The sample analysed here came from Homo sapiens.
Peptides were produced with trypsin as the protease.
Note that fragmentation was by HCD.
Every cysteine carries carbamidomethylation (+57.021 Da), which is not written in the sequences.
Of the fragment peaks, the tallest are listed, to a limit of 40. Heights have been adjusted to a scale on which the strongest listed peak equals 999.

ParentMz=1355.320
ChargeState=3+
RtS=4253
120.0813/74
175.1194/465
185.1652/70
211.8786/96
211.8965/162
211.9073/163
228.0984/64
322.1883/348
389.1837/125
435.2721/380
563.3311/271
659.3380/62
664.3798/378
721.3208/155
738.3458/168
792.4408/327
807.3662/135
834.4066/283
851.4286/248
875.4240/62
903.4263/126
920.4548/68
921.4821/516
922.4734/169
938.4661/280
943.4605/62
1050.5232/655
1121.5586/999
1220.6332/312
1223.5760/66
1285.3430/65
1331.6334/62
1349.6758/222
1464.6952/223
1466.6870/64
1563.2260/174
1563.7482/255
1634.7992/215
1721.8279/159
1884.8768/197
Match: FFTDNLLSPEDWGLQNSTLYSGLDEVAEEQTQLFR selected as M+1 (prob. 90%)
Modifications: none
Chemical formula: C182H268N44O62
Theoretical neutral mass: 4061.9171 Da
Intensity explained: 80%
Cleavages seen: 18 of 34
Species: Homo sapiens
Stretches of unproven order: F1-L6, P9-L19, G22-L23
Matched peaks:
175.1194 y1
322.1883 y2
435.2721 y3
563.3311 y4
664.3798 y5
792.4408 y6
921.4821 y7
1050.5232 y8
1121.5586 y9
1220.6332 y10
1349.6758 y11
1464.6952 y12
1634.7992 y14
1721.8279 y15
1884.8768 y16
1563.2260 y27²⁺
738.3458 b6
851.4286 b7
938.4661 b8
721.3208 b6-NH3
834.4066 b7-NH3
920.4548 b8-H2O
120.0813 immonium F